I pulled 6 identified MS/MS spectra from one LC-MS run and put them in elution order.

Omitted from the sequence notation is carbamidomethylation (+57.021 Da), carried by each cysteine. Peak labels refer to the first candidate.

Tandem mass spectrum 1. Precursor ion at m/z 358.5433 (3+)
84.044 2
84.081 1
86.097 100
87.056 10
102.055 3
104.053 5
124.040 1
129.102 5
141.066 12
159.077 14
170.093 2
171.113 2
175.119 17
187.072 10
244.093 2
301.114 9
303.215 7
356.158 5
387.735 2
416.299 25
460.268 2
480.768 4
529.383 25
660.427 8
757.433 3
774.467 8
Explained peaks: 175.119: y1+ +R, 303.215: y2+ +K, 416.299: y3+ +L, 529.383: y4+ +I, 660.427: y5+ +M, 774.467: y6+ +N, 387.735: y6++, 480.768: y8++ +GE, 171.113: b2+ +LG, 757.433: y6-NH3+, 159.077: int GE-CO, 187.072: int GE, 244.093: int EN, 301.114: int GEN, 84.044: immonium E-H2O, 84.081: immonium K-NH3, 86.097: immonium L/I, 87.056: immonium N, 102.055: immonium E, 104.053: immonium M
Plausible peptides:
  LGENMILKR (99%)
PTMs: none | Residues whose order the peaks leave open: none

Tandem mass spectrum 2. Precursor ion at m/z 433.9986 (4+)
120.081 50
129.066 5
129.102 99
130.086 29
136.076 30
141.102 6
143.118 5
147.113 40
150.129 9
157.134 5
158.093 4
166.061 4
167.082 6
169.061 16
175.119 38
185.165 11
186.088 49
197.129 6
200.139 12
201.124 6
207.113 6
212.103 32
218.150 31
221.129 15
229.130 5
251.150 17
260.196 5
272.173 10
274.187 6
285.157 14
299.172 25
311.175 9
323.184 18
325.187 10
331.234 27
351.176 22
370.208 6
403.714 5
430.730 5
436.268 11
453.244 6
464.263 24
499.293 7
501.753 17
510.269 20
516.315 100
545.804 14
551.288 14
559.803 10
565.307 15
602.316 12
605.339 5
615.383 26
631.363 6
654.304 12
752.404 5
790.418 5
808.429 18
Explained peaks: 147.113: y1+ +K, 218.150: y2+ +A, 331.234: y3+ +L, 516.315: y5+ +GQ, 615.383: y6+ +V, 351.176: b4+, 464.263: b5+ +L, 565.307: b6+ +T, 808.429: b8+ +KD, 453.244: b9++ +P, 510.269: b10++ +N, 559.803: b11++ +V, 129.102: y1-H2O+, 130.086: y1-NH3+, 200.139: y2-H2O+, 201.124: y2-NH3+, 499.293: y5-NH3+, 790.418: b8-H2O+, 501.753: b10-NH3++, 551.288: b11-NH3++, 323.184: a4+, 436.268: a5+, 158.093: int GQ-CO, 186.088: int GQ, 212.103: int PN, 251.150: int HL, 285.157: int VGQ, 299.172: int GQL, 370.208: int NVVG
Plausible peptides:
  GGVHLTKDPNVVGQLAK (99%)
PTMs: none | Residues whose order the peaks leave open: G1-H4, K7-D8, G13-Q14

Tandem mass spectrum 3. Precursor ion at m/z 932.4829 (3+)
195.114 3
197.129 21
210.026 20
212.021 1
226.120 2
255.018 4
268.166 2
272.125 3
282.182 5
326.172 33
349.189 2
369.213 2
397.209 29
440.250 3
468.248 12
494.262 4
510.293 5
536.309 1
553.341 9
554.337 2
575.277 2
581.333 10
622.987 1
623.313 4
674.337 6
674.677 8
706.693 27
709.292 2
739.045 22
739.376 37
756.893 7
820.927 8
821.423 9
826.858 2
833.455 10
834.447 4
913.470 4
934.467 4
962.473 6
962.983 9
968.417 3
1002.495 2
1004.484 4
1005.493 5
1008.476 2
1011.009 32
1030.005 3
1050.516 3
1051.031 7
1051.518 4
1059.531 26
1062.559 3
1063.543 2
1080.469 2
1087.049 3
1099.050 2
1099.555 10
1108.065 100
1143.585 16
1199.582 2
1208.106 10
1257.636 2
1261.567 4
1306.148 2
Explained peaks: 1004.484: y9+, 1257.636: y11+ +PR, 756.893: y14++ +PSA, 820.927: y16++ +GA, 962.473: y19++ +GPE, 1011.009: y20++ +P, 1059.531: y21++ +P, 1108.065: y22++ +P, 1143.585: y23++ +A, 1208.106: y24++ +E, 1306.148: y26++ +PV, 282.182: b3+ +ALP, 510.293: b5+ +VE, 581.333: b6+ +A, 1002.495: y20-NH3++, 1050.516: y21-H2O++, 1051.031: y21-NH3++, 1099.050: y22-H2O++, 1099.555: y22-NH3++, 1199.582: y24-NH3++, 1062.559: b23-H2O++, 195.114: int PP, 197.129: int PV, 226.120: int GAP, 326.172: int PVE, 349.189: int PPPG, 397.209: int PVEA, 494.262: int PVEAP, 821.423: y16++ M+1, 962.983: y19++ M+1
Plausible peptides:
  ALPVEAPPPGPEGAPSAPRPVPGACFTR (90%)
PTMs: only the fixed ones | Residues whose order the peaks leave open: A1-L2, G10-E12, G13-A14, P15-A17, P18-R19, P20-R28

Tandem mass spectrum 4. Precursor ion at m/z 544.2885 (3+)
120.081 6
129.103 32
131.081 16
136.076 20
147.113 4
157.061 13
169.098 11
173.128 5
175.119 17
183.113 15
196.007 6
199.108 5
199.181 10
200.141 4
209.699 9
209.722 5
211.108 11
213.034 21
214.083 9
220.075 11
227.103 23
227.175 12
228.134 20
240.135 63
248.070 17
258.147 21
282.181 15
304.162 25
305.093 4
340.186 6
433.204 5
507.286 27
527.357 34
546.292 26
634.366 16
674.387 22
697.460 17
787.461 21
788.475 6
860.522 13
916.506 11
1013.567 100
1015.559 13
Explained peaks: 175.119: y1+ +R, 304.162: y2+ +E, 433.204: y3+ +E, 546.292: y4+ +L, 674.387: y5+ +K, 787.461: y6+ +L, 916.506: y7+ +E, 1013.567: y8+ +P, 507.286: y8++, 248.070: b2+ +SC, 305.093: b3+ +G, 220.075: a2+, 240.135: int GSL-H2O, 258.147: int GSL, 340.186: int LPE
Plausible peptides:
  SCGSLLPELKLEER (99%)
PTMs: only the fixed ones | Residues whose order the peaks leave open: S1-C2, S4-L6

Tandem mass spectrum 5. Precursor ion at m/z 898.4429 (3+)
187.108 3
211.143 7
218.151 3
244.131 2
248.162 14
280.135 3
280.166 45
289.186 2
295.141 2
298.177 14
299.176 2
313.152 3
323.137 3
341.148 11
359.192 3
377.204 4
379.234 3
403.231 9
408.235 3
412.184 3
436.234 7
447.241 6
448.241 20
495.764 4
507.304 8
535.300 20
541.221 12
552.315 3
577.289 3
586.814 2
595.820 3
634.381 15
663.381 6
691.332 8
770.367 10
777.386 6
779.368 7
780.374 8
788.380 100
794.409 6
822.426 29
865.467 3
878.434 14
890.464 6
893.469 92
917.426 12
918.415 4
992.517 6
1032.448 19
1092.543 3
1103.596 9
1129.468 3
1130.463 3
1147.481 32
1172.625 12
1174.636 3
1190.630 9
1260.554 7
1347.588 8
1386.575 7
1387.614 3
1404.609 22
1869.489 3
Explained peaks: 248.162: y2+ +TK, 377.204: y3+ +E, 448.241: y4+ +A, 577.289: y5+ +E, 691.332: y7+ +GG, 788.380: y8+ +P, 917.426: y9+ +E, 1032.448: y10+ +D, 1147.481: y11+ +D, 1260.554: y12+ +L, 1347.588: y13+ +S, 1404.609: y14+ +G, 299.176: b3+ +LGQ, 436.234: b4+ +H, 535.300: b5+ +V, 822.426: b8+ +VGM, 893.469: b9+ +A, 447.241: b9++, 495.764: b10++ +P, 1103.596: b11+ +L, 552.315: b11++, 1190.630: b12+ +S, 595.820: b12++, 359.192: y3-H2O+, 280.135: y5-H2O++, 770.367: y8-H2O+, 1129.468: y11-H2O+, 1130.463: y11-NH3+, 1386.575: y14-H2O+, 1172.625: b12-H2O+, 586.814: b12-H2O++, 408.235: a4+, 507.304: a5+, 865.467: a9+, 187.108: int SV, 211.143: int PL, 244.131: int SVG, 280.166: int PLS-H2O, 298.177: int PLS, 341.148: int EPGG, 412.184: int PGGEA
Plausible peptides:
  LGQHVVGMAPLSVGSLDDEPGGEAETK (99%)
PTMs: none | Residues whose order the peaks leave open: L1-Q3, V6-M8, T26-K27

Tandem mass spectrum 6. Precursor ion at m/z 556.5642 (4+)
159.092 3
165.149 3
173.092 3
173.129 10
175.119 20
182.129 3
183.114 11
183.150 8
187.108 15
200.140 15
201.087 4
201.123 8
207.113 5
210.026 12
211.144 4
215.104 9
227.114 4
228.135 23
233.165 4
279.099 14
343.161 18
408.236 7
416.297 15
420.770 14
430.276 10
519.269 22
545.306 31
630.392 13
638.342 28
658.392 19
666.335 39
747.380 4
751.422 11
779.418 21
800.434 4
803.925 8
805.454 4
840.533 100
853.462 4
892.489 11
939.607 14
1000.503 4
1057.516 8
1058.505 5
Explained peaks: 175.119: y1+ +R, 416.297: y3+ +KI, 630.392: y5+ +VD, 840.533: y7+ +PI, 420.770: y7++, 939.607: y8+ +V, 519.269: b4+, 666.335: b5+ +F, 779.418: b6+ +L, 1057.516: b8+ +YD, 200.140: y3-NH3++, 227.114: b2-NH3+, 638.342: a5+, 751.422: a6+, 183.150: int PI-CO, 187.108: int DV-CO, 211.144: int PI, 215.104: int DV, 228.135: int VQ, 279.099: int YD, 343.161: int DVQ
Plausible peptides:
  SRFQFLYDVQVPIVDKIR (99%)
PTMs: none | Residues whose order the peaks leave open: S1-Q4, Y7-D8, V9-Q10, P12-I13, V14-D15, K16-I17

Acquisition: The peptides result from digestion with trypsin. Acquisition was done on Q Exactive.